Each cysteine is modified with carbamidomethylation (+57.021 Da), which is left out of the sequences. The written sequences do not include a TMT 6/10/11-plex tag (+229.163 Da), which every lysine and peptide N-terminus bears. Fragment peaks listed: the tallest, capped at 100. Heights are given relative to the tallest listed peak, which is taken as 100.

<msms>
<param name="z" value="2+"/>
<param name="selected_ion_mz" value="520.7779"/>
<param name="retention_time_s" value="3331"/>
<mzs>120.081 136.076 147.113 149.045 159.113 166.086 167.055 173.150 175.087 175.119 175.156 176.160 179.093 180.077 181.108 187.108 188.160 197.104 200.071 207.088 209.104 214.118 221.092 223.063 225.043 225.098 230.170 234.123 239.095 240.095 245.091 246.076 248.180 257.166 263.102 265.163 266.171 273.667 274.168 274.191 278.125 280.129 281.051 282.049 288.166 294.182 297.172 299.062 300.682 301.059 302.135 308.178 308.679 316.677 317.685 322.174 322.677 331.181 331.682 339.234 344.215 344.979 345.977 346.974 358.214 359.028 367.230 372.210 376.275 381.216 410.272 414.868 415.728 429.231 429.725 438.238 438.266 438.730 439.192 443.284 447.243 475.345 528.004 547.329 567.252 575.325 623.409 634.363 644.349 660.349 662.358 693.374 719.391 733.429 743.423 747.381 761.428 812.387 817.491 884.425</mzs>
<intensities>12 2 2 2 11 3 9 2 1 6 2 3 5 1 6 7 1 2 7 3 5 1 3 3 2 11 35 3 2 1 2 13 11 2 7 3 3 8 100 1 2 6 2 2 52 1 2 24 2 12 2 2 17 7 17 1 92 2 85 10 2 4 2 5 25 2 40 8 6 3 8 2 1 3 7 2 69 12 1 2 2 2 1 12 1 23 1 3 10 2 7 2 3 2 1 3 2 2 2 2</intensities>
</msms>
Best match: HAHSVNF [fairly high, 90%]
Modifications: only the fixed ones | Theoretical neutral mass: 1039.5402 Da | Precursor error: +1.0 ppm | Explained intensity: 53% | Bonds covered: 6 of 6 | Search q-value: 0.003 | Organism: Homo sapiens | Observed mass: 1039.541 Da
Peak annotations: {"Imm-F": 120.081, "int(SV-CO)": 159.113, "y1": 166.086, "int(AH-CO)": 181.108, "int(SV)": 187.108, "int(HS-CO)": 197.104, "int(HS-H2O)": 207.088, "int(AH)": 209.104, "int(VN)": 214.118, "int(HS)": 225.098, "cleaved tag": 230.170, "y2-NH3": 263.102, "y2": 280.129, "b4-H2O++": 322.677, "b4++": 331.682, "a1": 339.234, "b1": 367.230, "b5-H2O++": 372.210, "b5++": 381.216, "a2": 410.272, "b6-H2O++": 429.231, "b6-NH3++": 429.725, "b6++": 438.238, "b2": 438.266, "a3": 547.329, "b3": 575.325, "a4": 634.363, "b4-H2O": 644.349, "b4": 662.358, "a5": 733.429, "b5": 761.428}

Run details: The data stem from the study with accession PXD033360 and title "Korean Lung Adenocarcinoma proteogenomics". The biological source of the sample is Homo sapiens. The sample: material: lung tissue; clinical group: never-smoker lung adenocarcinoma without EGFR or ALK alteration; extract: tryptic peptides, high-pH reversed-phase fraction, global proteome; fraction: 12. Proteins were proteolysed with trypsin. These are HCD spectra acquired on Q Exactive.